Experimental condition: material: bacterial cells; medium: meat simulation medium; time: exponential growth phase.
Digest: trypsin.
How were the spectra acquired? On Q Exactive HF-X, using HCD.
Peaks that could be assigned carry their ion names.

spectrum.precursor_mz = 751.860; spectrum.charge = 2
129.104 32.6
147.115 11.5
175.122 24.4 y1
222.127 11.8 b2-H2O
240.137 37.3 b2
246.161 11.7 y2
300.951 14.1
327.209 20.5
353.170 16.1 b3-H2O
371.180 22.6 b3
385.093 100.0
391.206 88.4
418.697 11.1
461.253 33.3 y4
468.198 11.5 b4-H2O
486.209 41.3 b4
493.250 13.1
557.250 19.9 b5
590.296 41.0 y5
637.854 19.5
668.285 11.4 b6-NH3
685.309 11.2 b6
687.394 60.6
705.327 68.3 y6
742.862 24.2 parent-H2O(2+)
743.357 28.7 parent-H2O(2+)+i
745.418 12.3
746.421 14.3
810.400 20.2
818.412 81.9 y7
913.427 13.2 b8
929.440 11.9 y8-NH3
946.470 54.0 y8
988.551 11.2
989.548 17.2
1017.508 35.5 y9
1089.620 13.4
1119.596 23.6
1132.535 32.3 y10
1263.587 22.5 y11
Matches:
1. [-17.0265]-QKMDAQLDESQAR, probability 99%
Modified residues: cyclisation to pyroglutamate on the N-terminus; Elemental formula: C60H99N19O24S; Calculated mass: 1501.6831 Da; Bonds covered: 10 of 12; From protein: Chromosome partition protein Smc (smc, A0AAW9JV18); Location: 277-289; Taxon: Carnobacterium maltaromaticum; Measured neutral mass: 1501.705 Da